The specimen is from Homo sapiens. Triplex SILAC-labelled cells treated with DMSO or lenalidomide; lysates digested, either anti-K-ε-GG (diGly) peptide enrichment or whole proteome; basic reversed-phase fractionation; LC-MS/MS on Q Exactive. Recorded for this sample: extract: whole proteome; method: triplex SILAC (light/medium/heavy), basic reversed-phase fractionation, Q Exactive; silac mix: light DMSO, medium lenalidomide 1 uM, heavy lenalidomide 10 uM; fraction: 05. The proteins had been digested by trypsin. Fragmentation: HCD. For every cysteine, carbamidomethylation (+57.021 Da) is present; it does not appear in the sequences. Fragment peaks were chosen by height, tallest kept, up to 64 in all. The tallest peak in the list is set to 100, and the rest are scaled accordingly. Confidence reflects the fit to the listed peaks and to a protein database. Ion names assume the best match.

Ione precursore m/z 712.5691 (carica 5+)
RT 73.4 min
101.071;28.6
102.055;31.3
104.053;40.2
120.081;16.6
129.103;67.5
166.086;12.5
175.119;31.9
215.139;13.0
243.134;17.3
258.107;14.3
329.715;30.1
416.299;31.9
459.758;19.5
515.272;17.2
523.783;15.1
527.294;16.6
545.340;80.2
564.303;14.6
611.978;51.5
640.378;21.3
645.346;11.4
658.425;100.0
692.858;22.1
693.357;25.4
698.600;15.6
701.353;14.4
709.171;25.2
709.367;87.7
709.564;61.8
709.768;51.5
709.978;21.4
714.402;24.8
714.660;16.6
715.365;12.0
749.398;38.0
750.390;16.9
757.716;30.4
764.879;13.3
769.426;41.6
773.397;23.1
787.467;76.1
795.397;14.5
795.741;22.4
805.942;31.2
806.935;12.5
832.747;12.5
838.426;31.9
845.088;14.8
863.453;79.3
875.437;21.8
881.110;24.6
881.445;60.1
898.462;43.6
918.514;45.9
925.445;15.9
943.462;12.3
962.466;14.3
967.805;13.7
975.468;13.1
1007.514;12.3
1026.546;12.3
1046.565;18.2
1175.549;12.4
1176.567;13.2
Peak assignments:
- y1, 175.119
- y3, 416.299
- y4, 545.340
- y5, 658.425
- y5²⁺, 329.715
- y6, 787.467
- y7, 918.514
- y7²⁺, 459.758
- y8, 1046.565
- y8²⁺, 523.783
- y11²⁺, 709.367
- y12²⁺, 773.397
- y14³⁺, 611.978
- y20³⁺, 845.088
- b4, 527.294
- b5, 640.378
- b6, 769.426
- b7, 898.462
- b8, 1026.546
- b9²⁺, 564.303
- b11²⁺, 692.858
- b12²⁺, 749.398
- b13²⁺, 805.942
- b14²⁺, 863.453
- b15²⁺, 943.462
- b16²⁺, 1007.514
- b18³⁺, 757.716
- b20³⁺, 838.426
- b21³⁺, 881.110
- b23³⁺, 967.805
- y8-NH3²⁺, 515.272
- y12-NH3²⁺, 764.879
- b7-NH3, 881.445
- p-NH3⁵⁺, 709.171
- internal EL-CO, 215.139
- internal EL, 243.134
- internal QE, 258.107
- Imm-Q, 101.071
- Imm-E, 102.055
- Imm-M, 104.053
- b11²⁺ M+1, 693.357
Match: LRQELEEKTEQLLDCKQELEQMEIELKR
P(correct): 0.99
Share of listed intensity explained: 73% | Stretches of unproven order: L1-E4, E10-Q11, L19-E20, L26-K27